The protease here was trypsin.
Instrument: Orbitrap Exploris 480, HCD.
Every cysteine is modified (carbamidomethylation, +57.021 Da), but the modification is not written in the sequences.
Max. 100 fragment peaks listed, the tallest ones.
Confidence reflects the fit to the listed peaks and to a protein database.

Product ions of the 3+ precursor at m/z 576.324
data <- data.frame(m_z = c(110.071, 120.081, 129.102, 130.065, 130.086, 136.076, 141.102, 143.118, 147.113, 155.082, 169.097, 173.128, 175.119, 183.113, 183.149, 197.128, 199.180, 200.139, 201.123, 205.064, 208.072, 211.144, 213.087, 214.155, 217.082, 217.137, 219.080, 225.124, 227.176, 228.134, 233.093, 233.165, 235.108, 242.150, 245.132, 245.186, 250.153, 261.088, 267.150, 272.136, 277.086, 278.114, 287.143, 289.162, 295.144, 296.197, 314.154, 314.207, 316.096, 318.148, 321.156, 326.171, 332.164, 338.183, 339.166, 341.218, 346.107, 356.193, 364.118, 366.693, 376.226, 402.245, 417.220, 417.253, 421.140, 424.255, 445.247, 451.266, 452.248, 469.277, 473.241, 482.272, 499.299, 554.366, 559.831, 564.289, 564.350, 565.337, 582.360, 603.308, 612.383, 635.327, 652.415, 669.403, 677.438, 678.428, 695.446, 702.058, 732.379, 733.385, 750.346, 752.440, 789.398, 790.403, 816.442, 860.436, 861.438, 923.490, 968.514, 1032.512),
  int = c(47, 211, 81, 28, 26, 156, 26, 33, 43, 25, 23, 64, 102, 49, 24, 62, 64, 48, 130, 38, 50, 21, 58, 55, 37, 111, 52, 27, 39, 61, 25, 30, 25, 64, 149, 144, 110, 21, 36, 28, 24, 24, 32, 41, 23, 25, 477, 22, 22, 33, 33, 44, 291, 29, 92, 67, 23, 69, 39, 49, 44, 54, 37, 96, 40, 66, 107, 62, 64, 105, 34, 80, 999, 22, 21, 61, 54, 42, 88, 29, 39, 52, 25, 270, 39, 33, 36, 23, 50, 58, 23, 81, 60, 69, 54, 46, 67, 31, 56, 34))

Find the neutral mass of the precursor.
1725.950 Da [(m/z − 1.00728) × 3].

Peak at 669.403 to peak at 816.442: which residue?
gap=147.039; residue=methionine (M) with oxidation; residue mass=147.035

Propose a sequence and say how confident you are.
1) QLNILISEM(ox)GLPLNR - high

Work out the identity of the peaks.
m/z 175.119: y1+
m/z 214.155: a2+
m/z 225.124: b2-NH3+
m/z 242.150: b2+
m/z 250.153: y4++
m/z 272.136: y2-NH3+
m/z 289.162: y2+
m/z 296.197: internal-LIS-H2O
m/z 314.207: internal-LIS
m/z 318.148: internal-M(ox)GL
m/z 338.183: b3-H2O+
m/z 339.166: b3-NH3+
m/z 341.218: internal-LNI
m/z 346.107: internal-SEM(ox)-H2O
m/z 356.193: b3+
m/z 364.118: internal-SEM(ox)
m/z 402.245: y3+
m/z 421.140: internal-SEM(ox)G
m/z 451.266: b4-H2O+
m/z 452.248: b4-NH3+
m/z 469.277: b4+
m/z 473.241: y8++
m/z 482.272: y4-NH3+
m/z 499.299: y4+
m/z 554.366: a5+
m/z 564.350: b5-H2O+
m/z 565.337: b5-NH3+
m/z 582.360: b5+
m/z 612.383: y5+
m/z 669.403: y6+
m/z 677.438: b6-H2O+
m/z 695.446: b6+
m/z 752.440: y7-CH4SO+
m/z 816.442: y7+
m/z 968.514: y9-CH4SO+
m/z 1032.512: y9+
Another precursor seems to contribute: YNPDLFIAGPAFNAGR (3+, m/z 574.96): b2+ 278.114, y4+ 417.220, y5+ 564.289, y6+ 635.327, y7+ 732.379, b6+ 750.346, y8+ 789.398, y9+ 860.436